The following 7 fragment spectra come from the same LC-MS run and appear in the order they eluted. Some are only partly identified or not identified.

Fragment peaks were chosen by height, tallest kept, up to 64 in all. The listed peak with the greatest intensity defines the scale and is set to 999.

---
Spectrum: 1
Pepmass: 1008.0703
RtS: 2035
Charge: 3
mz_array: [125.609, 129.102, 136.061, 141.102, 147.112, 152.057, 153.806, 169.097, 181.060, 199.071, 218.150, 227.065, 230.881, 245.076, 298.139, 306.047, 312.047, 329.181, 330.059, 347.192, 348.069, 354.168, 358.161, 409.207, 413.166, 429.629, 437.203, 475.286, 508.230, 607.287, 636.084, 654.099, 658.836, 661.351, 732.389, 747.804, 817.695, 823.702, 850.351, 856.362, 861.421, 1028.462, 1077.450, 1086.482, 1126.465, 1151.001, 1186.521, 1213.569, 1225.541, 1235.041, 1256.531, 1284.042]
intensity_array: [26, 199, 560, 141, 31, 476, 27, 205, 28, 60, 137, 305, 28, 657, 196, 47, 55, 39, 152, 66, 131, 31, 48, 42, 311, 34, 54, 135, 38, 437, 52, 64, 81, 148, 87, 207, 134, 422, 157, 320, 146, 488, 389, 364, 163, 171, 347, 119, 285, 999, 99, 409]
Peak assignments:
147.112  y1
218.150  y2
347.192  y3
475.286  y4
661.351  y6
732.389  y7
861.421  y8
245.076  b2
358.161  b3
129.102  y1-H2O
329.181  y3-H2O
1213.569  y12-H2O
607.287  y12-H2O^2
1284.042  y24-H3PO4^2
227.065  b2-H2O
437.203  b4-H2O
298.139  int(PAE)
413.166  int(PAEN[Deamidated])
Sequence: EDLPAEN[Deamidated]GET[Phospho]KTEES[Phospho]PASDEAGEKEAK 70% / EDLPAENGETKTEES[Phospho]PAS[Phospho]DEAGEKEAK selected as M+1 15% / none of these 15%

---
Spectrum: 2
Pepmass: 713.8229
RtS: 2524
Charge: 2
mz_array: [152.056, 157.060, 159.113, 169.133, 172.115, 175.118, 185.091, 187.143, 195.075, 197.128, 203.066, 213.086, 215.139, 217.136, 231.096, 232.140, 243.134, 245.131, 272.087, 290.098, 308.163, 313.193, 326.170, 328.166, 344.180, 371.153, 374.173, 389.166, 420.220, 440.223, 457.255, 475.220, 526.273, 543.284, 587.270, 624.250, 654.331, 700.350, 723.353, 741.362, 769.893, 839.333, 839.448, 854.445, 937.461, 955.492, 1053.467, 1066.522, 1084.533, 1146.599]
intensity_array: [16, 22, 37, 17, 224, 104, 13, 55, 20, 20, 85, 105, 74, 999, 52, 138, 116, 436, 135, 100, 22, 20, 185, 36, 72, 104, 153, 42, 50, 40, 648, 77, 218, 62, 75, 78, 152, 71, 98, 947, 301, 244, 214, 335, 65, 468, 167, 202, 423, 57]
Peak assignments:
175.118  y1
232.140  y2
457.255  y4
624.250  y5
839.333  y7
1053.467  y9
245.131  b2
374.173  b3
475.220  b4
440.223  y4-NH3
526.273  y5-H3PO4
654.331  y6-H3PO4
741.362  y7-H3PO4
854.445  y8-H3PO4
955.492  y9-H3PO4
1084.533  y10-H3PO4
217.136  a2
187.143  int(TL-CO)
197.128  int(TL-H2O)
213.086  int(ET-H2O)
215.139  int(TL)
231.096  int(ET)
243.134  int(LE)
326.170  int(LET-H2O)
344.180  int(LET)
Sequence: MLETLSQS[Phospho]PQGR 99%
Precursor mass error: -0.8 ppm | Backbone bonds with an ion: 8 of 11 | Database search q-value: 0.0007

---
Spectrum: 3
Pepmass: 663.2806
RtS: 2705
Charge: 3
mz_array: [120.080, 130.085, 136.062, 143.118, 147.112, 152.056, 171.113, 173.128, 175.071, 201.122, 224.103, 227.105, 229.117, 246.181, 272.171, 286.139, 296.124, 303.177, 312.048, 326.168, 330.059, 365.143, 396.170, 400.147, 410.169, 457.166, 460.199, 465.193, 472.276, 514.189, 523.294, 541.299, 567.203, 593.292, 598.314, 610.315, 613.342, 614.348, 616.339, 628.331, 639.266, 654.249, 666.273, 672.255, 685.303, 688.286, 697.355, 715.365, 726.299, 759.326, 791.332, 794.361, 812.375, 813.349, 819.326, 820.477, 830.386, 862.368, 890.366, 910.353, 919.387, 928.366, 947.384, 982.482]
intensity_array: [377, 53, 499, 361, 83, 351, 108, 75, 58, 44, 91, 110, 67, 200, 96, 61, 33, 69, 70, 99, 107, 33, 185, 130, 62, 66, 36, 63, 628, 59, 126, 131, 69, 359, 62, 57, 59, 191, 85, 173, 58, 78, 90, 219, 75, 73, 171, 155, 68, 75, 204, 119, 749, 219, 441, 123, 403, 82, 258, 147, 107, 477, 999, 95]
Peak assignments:
147.112  y1
246.181  y2
472.276  y4
639.266  y5
726.299  y6
813.349  y7
928.366  y8
400.147  b3
457.166  b4
514.189  b5
672.255  b7
819.326  b8
410.169  b8^2
890.366  b9
947.384  b10
130.085  y1-NH3
541.299  y5-H3PO4
628.331  y6-H3PO4
715.365  y7-H3PO4
830.386  y8-H3PO4
910.353  y8-H2O
654.249  b7-H2O
465.193  b10-H2O^2
666.273  b14-H2O^2
791.332  a8
862.368  a9
919.387  a10
143.118  int(GI-CO)
171.113  int(GI)
175.071  int(SS)
201.122  int(ID-CO)
227.105  int(PE)
229.117  int(ID)
286.139  int(GID)
326.168  int(PEV)
120.080  F immonium
Sequence: MMHGGTGFAGIDSSS[Phospho]PEVK 95%
Precursor mass error: -0.9 ppm | Backbone bonds with an ion: 14 of 18 | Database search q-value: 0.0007

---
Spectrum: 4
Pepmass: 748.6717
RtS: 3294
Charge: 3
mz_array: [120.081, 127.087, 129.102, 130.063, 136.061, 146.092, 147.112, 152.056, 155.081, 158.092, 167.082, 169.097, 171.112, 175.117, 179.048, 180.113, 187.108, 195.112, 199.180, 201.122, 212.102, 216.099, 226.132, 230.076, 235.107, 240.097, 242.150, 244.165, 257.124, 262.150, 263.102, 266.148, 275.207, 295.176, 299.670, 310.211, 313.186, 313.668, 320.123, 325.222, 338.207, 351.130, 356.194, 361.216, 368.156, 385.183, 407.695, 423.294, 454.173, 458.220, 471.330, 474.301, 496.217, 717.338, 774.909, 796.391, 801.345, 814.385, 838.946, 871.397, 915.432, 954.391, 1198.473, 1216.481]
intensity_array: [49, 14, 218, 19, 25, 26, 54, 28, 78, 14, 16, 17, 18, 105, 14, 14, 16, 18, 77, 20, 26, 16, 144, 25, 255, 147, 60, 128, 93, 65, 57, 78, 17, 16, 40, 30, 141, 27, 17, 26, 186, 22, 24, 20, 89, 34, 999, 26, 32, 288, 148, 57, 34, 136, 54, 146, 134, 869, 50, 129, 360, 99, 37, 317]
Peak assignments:
175.117  y1
262.150  y2
361.216  y3
474.301  y4
717.338  y5
814.385  y6
407.695  y6^2
915.432  y7
458.220  y7^2
263.102  b2
320.123  b3
801.345  b8
1216.481  b12
158.092  y1-NH3
1198.473  b12-H2O
235.107  a2
169.097  int(VS-H2O)
171.112  int(VA)
187.108  int(VS)
216.099  int(GSA)
230.076  int(DN)
454.173  int(PY[Phospho]L)
120.081  F immonium
Sequence: DFGSASHVADNDITPY[Phospho]LVSR 99%
Precursor mass error: +1.6 ppm | Backbone bonds with an ion: 11 of 19 | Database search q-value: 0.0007

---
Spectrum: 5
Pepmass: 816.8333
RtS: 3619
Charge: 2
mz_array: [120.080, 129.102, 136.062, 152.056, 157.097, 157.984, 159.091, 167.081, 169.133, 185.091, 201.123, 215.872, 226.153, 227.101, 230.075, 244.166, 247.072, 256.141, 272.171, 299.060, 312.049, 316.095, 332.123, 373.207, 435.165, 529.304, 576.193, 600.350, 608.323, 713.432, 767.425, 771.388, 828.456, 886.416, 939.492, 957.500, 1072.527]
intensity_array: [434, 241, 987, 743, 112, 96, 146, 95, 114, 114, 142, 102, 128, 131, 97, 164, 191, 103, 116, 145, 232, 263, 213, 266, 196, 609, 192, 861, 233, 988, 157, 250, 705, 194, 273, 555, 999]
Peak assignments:
373.207  y4
529.304  y5
600.350  y6
713.432  y7
828.456  y8
957.500  y9
1072.527  y10
247.072  b2
939.492  y9-H2O
316.095  b3-H3PO4
157.097  int(PS-CO)
167.081  int(PS-H2O)
185.091  int(PS)
120.080  F immonium
Sequence: MDS[Phospho]FDEDLARPSGL 99%
Precursor mass error: -1.1 ppm | Backbone bonds with an ion: 8 of 13 | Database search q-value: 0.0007

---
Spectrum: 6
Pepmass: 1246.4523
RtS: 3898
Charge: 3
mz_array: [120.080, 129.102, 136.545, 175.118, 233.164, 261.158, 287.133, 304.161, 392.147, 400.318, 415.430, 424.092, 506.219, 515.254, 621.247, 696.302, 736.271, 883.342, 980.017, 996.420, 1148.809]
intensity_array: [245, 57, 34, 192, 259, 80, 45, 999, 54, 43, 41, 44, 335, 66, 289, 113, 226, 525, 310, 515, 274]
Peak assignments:
175.118  y1
304.161  y2
506.219  y4
621.247  y5
736.271  y6
883.342  y7
996.420  y8
261.158  b2
287.133  y2-NH3
233.164  a2
120.080  F immonium
Sequence: LFEDDDS[Phospho]NEKLFDEEEDS[Phospho]S[Phospho]EKLFDDSDER 70% / none of these 30%

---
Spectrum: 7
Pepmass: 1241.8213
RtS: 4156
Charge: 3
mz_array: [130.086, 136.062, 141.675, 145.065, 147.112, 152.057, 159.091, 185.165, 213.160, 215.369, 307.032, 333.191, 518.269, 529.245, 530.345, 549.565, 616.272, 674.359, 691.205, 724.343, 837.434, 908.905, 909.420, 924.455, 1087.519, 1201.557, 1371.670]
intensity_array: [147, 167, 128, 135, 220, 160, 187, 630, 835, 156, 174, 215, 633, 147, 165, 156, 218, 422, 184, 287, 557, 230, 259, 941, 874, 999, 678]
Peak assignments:
147.112  y1
333.191  y2
518.269  y4
674.359  y6
837.434  y7
924.455  y8
1087.519  y9
1201.557  y10
1371.670  y12
908.905  y16^2
213.160  b2
130.086  y1-NH3
185.165  a2
616.272  int(PSC[Carbamidomethyl]TGL)
159.091  W immonium
Sequence: LVLS[Phospho]ES[Phospho]C[Carbamidomethyl]SRDSMSS[Phospho]QPSC[Carbamidomethyl]TGLNYSYGVNAWK 10% / LVLS[Phospho]ES[Phospho]C[Carbamidomethyl]SRDSMS[Phospho]SQPSC[Carbamidomethyl]TGLNYSYGVNAWK 10% / LVLS[Phospho]ESC[Carbamidomethyl]S[Phospho]RDSMSS[Phospho]QPSC[Carbamidomethyl]TGLNYSYGVNAWK 10% / LVLS[Phospho]ESC[Carbamidomethyl]S[Phospho]RDSMS[Phospho]SQPSC[Carbamidomethyl]TGLNYSYGVNAWK 10% / none of these 60%

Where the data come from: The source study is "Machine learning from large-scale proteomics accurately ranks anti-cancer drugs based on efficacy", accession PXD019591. Source species: Homo sapiens. Sample conditions: material: cancer cell line. Peptides were produced with trypsin as the protease. Spectra were acquired on Q Exactive Plus.